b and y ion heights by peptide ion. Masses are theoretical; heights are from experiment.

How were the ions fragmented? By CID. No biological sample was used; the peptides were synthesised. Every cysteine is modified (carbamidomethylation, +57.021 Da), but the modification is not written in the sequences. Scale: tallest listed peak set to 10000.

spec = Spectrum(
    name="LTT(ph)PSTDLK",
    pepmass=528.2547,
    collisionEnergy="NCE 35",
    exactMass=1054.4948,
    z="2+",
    data=[(942.418, 700, "y8"), (909.396, 200, "b8"), (841.370, 2600, "y7"), (796.312, 3701, "b7"), (681.286, 400, "b6"), (660.356, 10000, "y6"), (580.238, 200, "b5"), (563.304, 500, "y5"), (493.206, 2000, "b4"), (476.271, 500, "y4"), (471.713, 1899, "y8++"), (421.189, 500, "y7++"), (396.153, 4099, "b3"), (375.224, 300, "y3"), (330.682, 200, "y6++"), (260.197, 5298, "y2"), (215.139, 1899, "b2")]
)

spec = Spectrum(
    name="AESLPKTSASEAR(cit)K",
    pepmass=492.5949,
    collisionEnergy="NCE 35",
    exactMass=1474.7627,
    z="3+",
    data=[(885.468, 100, "b9"), (702.870, 100, "y13++"), (665.336, 200, "b13++"), (662.347, 100, "y6"), (638.349, 10000, "y12++"), (594.833, 600, "y11++"), (591.310, 700, "y5"), (551.275, 300, "b11++"), (538.291, 2300, "y10++"), (504.278, 300, "y4"), (486.753, 900, "b10++"), (443.237, 400, "b9++"), (425.717, 100, "y8++"), (401.203, 400, "b4"), (375.235, 400, "y3"), (331.677, 100, "y6++"), (296.158, 400, "y5++"), (288.119, 200, "b3"), (201.087, 1400, "b2")]
)

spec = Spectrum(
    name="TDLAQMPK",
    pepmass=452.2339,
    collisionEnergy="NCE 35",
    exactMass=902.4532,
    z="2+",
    data=[(802.413, 400, "y7"), (757.355, 100, "b7"), (687.386, 10000, "y6"), (660.302, 1100, "b6"), (574.302, 5601, "y5"), (529.262, 1100, "b5"), (503.265, 2500, "y4"), (401.203, 1500, "b4"), (375.206, 2300, "y3"), (344.197, 900, "y6++"), (330.166, 2000, "b3"), (244.166, 1801, "y2"), (217.082, 3601, "b2"), (147.113, 100, "y1")]
)

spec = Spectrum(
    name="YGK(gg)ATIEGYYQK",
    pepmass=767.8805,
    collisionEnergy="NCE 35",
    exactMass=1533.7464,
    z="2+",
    data=[(1388.648, 700, "b11"), (1371.690, 100, "y11"), (1260.589, 700, "b10"), (1097.526, 1400, "b9"), (1072.531, 6602, "y9"), (1001.494, 6001, "y8"), (934.463, 500, "b8"), (900.446, 3000, "y7"), (877.441, 2200, "b7"), (787.362, 4399, "y6"), (748.399, 2600, "b6"), (686.349, 1100, "y11++"), (658.320, 10000, "y5"), (635.315, 1500, "b5"), (601.298, 1000, "y4"), (534.267, 3401, "b4"), (463.230, 4700, "b3"), (439.224, 400, "b7++"), (438.235, 1801, "y3"), (275.171, 300, "y2")]
)

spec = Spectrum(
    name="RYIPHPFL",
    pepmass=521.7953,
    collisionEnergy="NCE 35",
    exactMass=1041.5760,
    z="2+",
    data=[(667.367, 10000, "b5"), (610.335, 500, "y5"), (530.309, 300, "b4"), (513.282, 500, "y4"), (456.248, 3999, "b7++"), (443.745, 100, "y7++"), (433.256, 1100, "b3"), (382.714, 800, "b6++"), (376.223, 4800, "y3"), (334.187, 1500, "b5++"), (320.172, 400, "b2"), (279.170, 600, "y2")]
)

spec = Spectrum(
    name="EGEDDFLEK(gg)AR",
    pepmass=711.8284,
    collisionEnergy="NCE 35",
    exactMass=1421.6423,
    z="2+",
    data=[(1248.538, 700, "b10"), (1177.501, 800, "b9"), (1107.543, 1300, "y8"), (992.516, 2000, "y7"), (935.363, 900, "b8"), (877.489, 4099, "y6"), (806.320, 1000, "b7"), (730.421, 6499, "y5"), (693.236, 2500, "b6"), (647.307, 2400, "y10++"), (618.796, 2200, "y9++"), (617.337, 10000, "y4"), (554.275, 600, "y8++"), (546.168, 700, "b5"), (496.762, 600, "y7++"), (488.294, 6699, "y3"), (439.248, 300, "y6++"), (431.141, 400, "b4"), (316.114, 100, "b3"), (246.156, 1899, "y2")]
)

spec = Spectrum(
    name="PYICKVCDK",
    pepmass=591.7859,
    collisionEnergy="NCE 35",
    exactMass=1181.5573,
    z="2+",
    data=[(1085.512, 1100, "y8"), (1036.459, 2300, "b8"), (922.448, 10000, "y7"), (921.432, 1100, "b7"), (809.364, 7402, "y6"), (761.401, 1500, "b6"), (662.333, 1200, "b5"), (649.334, 2200, "y5"), (543.260, 4399, "y8++"), (534.238, 1500, "b4"), (521.239, 2200, "y4"), (518.733, 900, "b8++"), (461.728, 2200, "y7++"), (461.220, 200, "b7++"), (422.170, 2800, "y3"), (405.186, 600, "y6++"), (374.207, 1300, "b3"), (262.140, 1100, "y2"), (261.123, 5200, "b2")]
)